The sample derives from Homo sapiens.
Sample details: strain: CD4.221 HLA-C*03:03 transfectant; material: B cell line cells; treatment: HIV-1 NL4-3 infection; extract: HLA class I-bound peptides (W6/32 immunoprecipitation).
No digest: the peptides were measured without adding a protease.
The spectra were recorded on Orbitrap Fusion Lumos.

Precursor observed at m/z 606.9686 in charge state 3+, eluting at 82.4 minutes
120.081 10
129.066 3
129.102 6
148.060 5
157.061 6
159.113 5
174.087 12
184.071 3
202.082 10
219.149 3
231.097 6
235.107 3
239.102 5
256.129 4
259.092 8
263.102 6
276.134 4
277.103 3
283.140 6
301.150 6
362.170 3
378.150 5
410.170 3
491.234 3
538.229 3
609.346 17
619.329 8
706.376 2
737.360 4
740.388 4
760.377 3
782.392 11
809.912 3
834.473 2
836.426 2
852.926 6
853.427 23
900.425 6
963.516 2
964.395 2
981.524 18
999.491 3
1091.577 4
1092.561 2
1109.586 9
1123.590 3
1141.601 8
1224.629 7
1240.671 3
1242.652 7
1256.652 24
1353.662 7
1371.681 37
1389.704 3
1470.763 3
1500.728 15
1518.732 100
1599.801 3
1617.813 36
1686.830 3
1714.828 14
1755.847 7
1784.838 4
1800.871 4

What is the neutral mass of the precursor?
Subtract 1.00728 from the m/z and multiply the result by 3: 1817.884 Da.

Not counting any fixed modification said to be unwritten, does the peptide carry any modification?
None to report.

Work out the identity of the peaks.
mz,ion
120.081,imm. F
148.060,y(1)
174.087,a(2)
184.071,b(2)-H2O
202.082,b(2)
231.097,int. TE
235.107,int. AY
259.092,y(2)-H2O
263.102,int. FD
276.134,int. FQ
277.103,y(2)
283.140,b(3)-H2O
301.150,b(3)
362.170,int. VFD
378.150,y(3)
410.170,int. FDF
491.234,y(4)
538.229,int. FDFQ
619.329,y(5)
782.392,y(6)
836.426,b(14)^2
852.926,y(14)^2
853.427,y(7)
963.516,y(8)-H2O
981.524,y(8)
1091.577,y(9)-H2O
1092.561,y(9)-NH3
1109.586,y(9)
1256.652,y(10)
1353.662,y(11)-H2O
1371.681,y(11)
1500.728,y(12)-H2O
1518.732,y(12)
1599.801,y(13)-H2O
1617.813,y(13)
1686.830,y(14)-H2O

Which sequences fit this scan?
NSVFDFQKAYKLTEE, confident, 99%